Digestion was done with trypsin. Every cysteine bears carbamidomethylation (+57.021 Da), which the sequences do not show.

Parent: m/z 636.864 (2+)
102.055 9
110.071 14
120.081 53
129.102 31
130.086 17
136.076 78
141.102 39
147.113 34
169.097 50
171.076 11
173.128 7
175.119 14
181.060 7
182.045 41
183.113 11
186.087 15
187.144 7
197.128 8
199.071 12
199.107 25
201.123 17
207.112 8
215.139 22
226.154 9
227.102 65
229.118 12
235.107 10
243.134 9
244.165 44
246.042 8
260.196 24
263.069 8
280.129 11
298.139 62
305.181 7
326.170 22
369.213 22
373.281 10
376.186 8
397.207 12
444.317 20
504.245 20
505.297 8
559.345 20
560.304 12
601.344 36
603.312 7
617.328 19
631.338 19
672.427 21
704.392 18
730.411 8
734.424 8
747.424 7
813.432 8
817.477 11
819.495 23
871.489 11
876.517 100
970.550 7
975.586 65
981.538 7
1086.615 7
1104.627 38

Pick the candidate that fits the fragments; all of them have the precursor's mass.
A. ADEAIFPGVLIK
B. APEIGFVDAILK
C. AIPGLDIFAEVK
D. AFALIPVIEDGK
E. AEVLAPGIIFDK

Answer B: APEIGFVDAILK. Compare the matched b and y ions: 4 for A, 10 for B, 2 for C, 2 for D and 2 for E.

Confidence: very strong, 99%
Peak assignments:
102.06 → Imm-E
120.08 → Imm-F
129.10 → y1-H2O
130.09 → y1-NH3
141.10 → a2
147.11 → y1
169.10 → b2
260.20 → y2
280.13 → b3-H2O
298.14 → b3
373.28 → y3
397.21 → int. PEIG
444.32 → y4
559.35 → y5
601.34 → y11++
975.59 → y9
1086.62 → y10-H2O
1104.63 → y10